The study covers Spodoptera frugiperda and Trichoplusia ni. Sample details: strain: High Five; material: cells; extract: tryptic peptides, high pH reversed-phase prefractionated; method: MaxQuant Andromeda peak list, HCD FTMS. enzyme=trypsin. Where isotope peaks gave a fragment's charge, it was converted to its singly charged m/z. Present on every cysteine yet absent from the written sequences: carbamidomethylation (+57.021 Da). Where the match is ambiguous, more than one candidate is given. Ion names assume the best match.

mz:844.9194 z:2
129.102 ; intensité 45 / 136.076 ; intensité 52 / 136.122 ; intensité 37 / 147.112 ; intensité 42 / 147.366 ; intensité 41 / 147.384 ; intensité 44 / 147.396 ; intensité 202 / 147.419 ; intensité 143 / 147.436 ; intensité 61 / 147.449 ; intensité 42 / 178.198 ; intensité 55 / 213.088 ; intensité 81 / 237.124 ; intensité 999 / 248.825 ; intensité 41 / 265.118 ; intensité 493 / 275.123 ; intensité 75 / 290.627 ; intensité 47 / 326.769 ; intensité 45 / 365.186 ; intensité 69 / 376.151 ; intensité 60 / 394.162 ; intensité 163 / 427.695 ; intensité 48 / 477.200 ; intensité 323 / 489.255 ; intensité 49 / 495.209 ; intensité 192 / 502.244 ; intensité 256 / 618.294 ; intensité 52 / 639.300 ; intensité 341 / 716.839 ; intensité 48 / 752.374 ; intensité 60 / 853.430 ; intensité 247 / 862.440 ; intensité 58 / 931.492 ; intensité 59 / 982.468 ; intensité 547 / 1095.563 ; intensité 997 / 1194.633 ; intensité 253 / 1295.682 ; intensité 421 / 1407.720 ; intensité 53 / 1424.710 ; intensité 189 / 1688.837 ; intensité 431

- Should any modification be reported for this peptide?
  Negative.

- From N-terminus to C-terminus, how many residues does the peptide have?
  14 amino acid residues.

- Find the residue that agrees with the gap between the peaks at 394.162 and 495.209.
  Peak-to-peak difference 101.047; matches threonine (T), residue mass 101.048.

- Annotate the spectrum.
  y1 +K = 147.11, y3 +MS = 365.19, y4 +H = 502.24, y5 +H = 639.30, y6 +I = 752.37, y7 +T = 853.43, y8 +E = 982.47, y9 +L = 1095.56, y10 +V = 1194.63, y11 +T = 1295.68, y12 +E = 1424.71, b2 +TY = 265.12, b3 +E = 394.16, b4 +T = 495.21, y1-H2O = 129.10, y12-NH3 = 1407.72, b3-H2O = 376.15, b4-H2O = 477.20, a2 = 237.12, precursor = 1688.84, internal-HH = 275.12, internal-TIHH = 489.26, immonium Y = 136.08

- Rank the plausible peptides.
  1. TYETVLETIHHMSK - 0.99